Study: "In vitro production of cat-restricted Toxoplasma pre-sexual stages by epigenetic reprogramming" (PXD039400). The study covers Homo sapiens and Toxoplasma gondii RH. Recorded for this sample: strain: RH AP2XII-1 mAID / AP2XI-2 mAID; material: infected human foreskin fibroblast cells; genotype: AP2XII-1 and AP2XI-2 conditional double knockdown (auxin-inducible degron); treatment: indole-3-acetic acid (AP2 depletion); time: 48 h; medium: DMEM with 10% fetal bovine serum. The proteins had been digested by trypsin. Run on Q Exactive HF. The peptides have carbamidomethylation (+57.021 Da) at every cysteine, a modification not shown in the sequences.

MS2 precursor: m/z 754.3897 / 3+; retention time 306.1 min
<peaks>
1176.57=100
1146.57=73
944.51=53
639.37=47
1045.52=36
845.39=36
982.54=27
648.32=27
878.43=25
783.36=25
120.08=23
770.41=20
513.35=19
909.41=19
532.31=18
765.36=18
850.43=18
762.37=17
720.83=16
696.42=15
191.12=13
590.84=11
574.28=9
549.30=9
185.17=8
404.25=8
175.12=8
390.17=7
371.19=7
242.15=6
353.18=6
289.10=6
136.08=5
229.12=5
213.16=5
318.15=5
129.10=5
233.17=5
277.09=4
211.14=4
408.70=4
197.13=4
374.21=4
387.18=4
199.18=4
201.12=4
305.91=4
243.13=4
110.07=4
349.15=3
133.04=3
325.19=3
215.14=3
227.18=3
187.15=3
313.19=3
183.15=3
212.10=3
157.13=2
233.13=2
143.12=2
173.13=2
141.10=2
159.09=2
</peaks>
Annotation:
ion	m/z
y12	1176.57
y15^2	783.36
imm F	120.08
y8	770.41
y6	532.31
b6	696.42
a2	185.17
y4	404.25
int(EQL)	371.19
int(EQL-H2O)	353.18
b2	213.16
y1-H2O	129.10
int(LLM[+15.9949])	374.21
imm H	110.07
Proposed sequence: LVEQLLM[+15.9949]EIGDSFHTGASAVK [90%]
Modified residues: oxidation on M7 | Chemical formula: C99H161N25O33S | Calculated monoisotopic mass: 2260.1409 Da | Precursor error: +2.8 ppm | Intensity explained: 29% | Backbone bonds with an ion: 6 of 20 | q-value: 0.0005